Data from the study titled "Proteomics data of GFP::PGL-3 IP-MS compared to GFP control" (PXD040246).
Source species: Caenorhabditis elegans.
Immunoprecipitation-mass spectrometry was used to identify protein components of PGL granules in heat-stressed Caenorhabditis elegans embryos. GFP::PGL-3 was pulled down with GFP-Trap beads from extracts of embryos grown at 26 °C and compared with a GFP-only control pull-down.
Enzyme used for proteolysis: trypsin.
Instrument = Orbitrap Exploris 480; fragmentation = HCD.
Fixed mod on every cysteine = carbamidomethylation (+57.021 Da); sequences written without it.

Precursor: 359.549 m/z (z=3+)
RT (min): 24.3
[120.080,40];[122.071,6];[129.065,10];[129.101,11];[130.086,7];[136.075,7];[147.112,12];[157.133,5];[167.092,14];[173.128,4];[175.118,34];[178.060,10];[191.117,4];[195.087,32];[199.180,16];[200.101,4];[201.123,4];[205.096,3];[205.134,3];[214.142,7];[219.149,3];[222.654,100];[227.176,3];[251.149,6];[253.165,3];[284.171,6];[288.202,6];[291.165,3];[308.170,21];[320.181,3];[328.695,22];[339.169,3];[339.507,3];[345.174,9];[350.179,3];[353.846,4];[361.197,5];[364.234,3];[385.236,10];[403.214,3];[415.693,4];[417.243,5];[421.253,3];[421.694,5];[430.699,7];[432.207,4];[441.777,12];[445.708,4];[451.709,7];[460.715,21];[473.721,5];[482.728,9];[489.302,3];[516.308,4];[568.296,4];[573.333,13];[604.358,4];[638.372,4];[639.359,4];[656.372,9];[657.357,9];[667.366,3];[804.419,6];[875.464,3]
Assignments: 175.118: y1 +R; 222.654: y3²⁺ +LR; 328.695: y5²⁺ +PD; 385.236: y6²⁺ +I; 441.777: y7²⁺ +L; 195.087: b2 +GH; 308.170: b3 +L; 421.253: b4 +I; 214.142: y3-NH3²⁺; 638.372: y5-H2O; 639.359: y5-NH3; 320.181: y5-NH3²⁺; 167.092: a2; 199.180: int(LI-CO); 227.176: int(LI); 251.149: int(HL); 364.234: int(HLI)
Sequences that fit: {"GHLIPDLRR": 0.99}
Monoisotopic mass: 1075.6251 Da
Share of listed intensity explained: 49%
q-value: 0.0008
Neutral mass: 1075.625 Da
Residues whose order the peaks leave open: G1-H2, P5-D6, L7-R8